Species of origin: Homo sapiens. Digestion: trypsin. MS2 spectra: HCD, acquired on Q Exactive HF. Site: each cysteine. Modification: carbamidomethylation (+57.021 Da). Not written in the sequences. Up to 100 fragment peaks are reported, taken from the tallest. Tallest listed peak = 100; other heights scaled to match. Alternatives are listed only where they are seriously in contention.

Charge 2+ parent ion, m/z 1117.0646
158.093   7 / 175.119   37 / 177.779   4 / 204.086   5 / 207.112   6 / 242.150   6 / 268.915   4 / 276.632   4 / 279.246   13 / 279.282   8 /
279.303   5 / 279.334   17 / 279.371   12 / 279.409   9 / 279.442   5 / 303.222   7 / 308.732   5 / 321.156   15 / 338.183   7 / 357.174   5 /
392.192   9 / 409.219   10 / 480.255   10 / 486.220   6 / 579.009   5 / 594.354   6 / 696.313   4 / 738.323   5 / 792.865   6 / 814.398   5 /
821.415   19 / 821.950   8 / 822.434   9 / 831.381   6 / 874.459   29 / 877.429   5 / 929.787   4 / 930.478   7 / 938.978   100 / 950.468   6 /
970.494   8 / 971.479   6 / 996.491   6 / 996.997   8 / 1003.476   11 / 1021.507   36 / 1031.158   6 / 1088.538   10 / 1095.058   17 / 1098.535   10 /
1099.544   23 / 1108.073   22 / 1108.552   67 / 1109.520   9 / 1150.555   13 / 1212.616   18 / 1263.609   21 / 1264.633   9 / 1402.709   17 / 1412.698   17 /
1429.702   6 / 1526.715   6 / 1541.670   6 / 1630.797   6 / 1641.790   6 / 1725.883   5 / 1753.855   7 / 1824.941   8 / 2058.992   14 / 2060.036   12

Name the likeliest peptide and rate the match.
LQDETNLRLEAENNLAAYR
Assignment confidence: 99%

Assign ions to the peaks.
175.119	y1
338.183	y2
409.219	y3
480.255	y4
821.415	y7
950.468	y8
1021.507	y9
1150.555	y10
1263.609	y11
874.459	y15 2+
938.978	y16 2+
996.491	y17 2+
242.150	b2
357.174	b3
486.220	b4
814.398	b7
970.494	b8
1212.616	b10
1412.698	b12
1526.715	b13
1753.855	b15
877.429	b15 2+
1824.941	b16
2058.992	b18
158.093	y1-NH3
321.156	y2-NH3
392.192	y3-NH3
1003.476	y9-H2O
1402.709	y12-NH3
930.478	y16-NH3 2+
1725.883	a15
1108.073	precursor-H2O 2+
1108.552	precursor-NH3 2+
996.997	y17 2+ 13C

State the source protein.
Glial fibrillary acidic protein (GFAP, P14136), residues 155 to 173.